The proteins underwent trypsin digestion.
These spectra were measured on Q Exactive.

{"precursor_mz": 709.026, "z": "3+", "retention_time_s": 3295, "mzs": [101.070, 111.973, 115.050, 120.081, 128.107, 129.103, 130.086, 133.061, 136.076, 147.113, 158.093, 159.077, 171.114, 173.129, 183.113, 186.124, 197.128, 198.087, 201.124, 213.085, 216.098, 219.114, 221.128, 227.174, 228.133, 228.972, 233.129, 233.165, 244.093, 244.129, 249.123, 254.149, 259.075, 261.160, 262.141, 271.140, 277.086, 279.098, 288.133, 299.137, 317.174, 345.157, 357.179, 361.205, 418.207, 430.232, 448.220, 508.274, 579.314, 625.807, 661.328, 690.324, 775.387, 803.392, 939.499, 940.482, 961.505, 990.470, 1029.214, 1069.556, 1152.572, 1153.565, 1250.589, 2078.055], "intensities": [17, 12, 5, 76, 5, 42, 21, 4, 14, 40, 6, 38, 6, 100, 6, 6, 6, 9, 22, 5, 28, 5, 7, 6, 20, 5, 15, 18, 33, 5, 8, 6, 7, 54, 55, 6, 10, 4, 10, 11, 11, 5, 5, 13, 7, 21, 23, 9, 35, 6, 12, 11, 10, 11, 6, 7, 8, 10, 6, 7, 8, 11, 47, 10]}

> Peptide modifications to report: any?
The answer is no.

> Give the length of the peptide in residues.
The peptide is 19 residues long.

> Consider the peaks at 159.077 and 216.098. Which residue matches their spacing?
The peaks are 57.021 apart, matching glycine (G) with residue mass 57.021.

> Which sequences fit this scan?
1. TGGTFLLNAPYGKDEIWDK, probability 99%

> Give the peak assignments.
ion	m/z
imm F	120.08
y2	262.14
y10	1250.59
y1-H2O	129.10
y1	147.11
b2	159.08
b3	216.10
y3	448.22
y1-NH3	130.09
imm Y	136.08
y11++	661.33
y9	1153.57
b4-H2O	299.14
b3-H2O	198.09
y10++	625.81
y2-H2O	244.13

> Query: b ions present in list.
b2 and b3.

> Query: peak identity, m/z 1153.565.
Assignment for m/z 1153.565: y9, i.e. the last 9 residues (YGKDEIWDK), charge 1+.